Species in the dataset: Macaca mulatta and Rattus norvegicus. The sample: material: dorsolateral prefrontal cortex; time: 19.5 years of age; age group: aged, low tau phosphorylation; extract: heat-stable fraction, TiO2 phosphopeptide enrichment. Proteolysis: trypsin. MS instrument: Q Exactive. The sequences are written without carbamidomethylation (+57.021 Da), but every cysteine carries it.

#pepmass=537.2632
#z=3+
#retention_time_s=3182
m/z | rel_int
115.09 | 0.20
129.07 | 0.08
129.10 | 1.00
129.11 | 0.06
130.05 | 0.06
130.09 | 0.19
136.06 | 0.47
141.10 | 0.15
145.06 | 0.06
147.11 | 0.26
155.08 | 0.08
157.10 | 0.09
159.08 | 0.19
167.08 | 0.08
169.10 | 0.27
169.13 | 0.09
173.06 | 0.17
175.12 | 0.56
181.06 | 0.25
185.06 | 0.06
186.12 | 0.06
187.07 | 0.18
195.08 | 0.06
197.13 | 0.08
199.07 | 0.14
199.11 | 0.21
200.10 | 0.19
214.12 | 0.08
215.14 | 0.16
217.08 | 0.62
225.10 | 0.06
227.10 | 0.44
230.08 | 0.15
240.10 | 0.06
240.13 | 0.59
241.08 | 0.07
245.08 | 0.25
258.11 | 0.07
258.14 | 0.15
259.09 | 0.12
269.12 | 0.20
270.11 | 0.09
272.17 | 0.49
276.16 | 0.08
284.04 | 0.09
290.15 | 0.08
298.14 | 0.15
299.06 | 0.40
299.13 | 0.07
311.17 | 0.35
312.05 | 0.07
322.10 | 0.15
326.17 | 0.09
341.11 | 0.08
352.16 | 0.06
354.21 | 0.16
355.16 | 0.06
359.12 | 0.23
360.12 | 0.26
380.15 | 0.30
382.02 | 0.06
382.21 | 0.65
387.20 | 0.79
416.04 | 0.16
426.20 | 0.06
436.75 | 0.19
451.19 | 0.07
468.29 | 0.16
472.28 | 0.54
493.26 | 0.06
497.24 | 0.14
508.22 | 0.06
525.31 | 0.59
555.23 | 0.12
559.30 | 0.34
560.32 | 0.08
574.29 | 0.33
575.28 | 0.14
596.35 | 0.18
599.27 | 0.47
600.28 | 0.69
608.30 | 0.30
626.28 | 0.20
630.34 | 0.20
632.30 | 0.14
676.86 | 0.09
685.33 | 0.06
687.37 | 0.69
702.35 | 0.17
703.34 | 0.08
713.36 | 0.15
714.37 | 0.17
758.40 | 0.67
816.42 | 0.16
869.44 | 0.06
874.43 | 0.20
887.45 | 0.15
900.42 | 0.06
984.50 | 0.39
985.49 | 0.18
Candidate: DEPAAAAPEAGASPVEK, 99%
Molecular formula: C68H108N18O27
Precursor error: +2.9 ppm
Matched intensity: 38%
Bonds covered: 11 of 16
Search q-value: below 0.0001
Organism: Macaca mulatta
Neutral mass: 1608.768 Da
Order not fixed by the main ion series: D1-E2, P3-A6, P14-V15
What each peak is:
129.10,y1-H2O
130.09,y1-NH3
147.11,y1
200.10,internal AGA
214.12,internal AAA
217.08,a2
240.10,internal EAG-H2O
240.13,internal PAA
245.08,b2
258.11,internal EAG
258.14,y2-H2O
276.16,y2
298.14,internal EPA
311.17,internal PAAA
326.17,internal PVE
355.16,internal PEAG
382.21,internal PAAAA
426.20,internal PEAGA
472.28,y4
555.23,b6
559.30,y5
626.28,b7
630.34,y6
687.37,y7
758.40,y8
869.44,y9-H2O
887.45,y9
984.50,y10